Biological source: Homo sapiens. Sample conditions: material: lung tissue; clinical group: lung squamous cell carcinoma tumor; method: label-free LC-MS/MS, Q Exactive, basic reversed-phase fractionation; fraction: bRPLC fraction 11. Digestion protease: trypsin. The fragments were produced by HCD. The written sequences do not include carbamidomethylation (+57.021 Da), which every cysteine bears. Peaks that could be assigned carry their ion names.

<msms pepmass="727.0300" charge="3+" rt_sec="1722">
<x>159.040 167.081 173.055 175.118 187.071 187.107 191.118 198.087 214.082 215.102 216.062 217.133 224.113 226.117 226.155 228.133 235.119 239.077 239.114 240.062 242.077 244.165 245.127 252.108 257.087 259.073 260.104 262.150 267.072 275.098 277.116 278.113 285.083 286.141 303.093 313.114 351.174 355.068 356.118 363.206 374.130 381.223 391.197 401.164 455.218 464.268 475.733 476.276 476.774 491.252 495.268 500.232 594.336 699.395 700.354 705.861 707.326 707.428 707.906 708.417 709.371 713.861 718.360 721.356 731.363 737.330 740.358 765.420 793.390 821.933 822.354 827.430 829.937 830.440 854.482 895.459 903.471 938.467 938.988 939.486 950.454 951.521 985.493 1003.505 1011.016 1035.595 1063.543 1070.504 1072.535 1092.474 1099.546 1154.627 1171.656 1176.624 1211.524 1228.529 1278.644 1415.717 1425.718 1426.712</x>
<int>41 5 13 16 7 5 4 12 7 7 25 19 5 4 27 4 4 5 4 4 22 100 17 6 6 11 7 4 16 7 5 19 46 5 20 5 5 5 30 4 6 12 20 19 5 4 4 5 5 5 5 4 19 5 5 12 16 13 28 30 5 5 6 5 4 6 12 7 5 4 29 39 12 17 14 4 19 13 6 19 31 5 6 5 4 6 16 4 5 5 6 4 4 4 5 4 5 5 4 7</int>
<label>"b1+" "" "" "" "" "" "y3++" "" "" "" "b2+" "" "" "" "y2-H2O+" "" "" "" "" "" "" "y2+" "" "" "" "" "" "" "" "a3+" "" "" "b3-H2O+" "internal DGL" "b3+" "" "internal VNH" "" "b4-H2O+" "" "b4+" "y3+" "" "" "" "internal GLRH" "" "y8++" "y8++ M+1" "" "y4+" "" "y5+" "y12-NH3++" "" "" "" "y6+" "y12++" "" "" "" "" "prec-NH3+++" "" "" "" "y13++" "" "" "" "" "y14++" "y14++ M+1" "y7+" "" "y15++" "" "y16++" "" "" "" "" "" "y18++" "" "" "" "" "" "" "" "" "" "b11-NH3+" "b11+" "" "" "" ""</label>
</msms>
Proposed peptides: {"[Carbamyl]-DGSAFEDGLRHPFIVNHPK": "very high"}
Mods: carbamylation on the N-terminus
Formula: C97H143N29O29
Calculated mass: 2178.0607 Da
Precursor mass error: +3.4 ppm
Backbone bonds with an ion: 14 of 18
Protein: Double-stranded RNA-specific adenosine deaminase (ADAR, P55265)
Organism: Homo sapiens
Precursor neutral mass: 2178.068 Da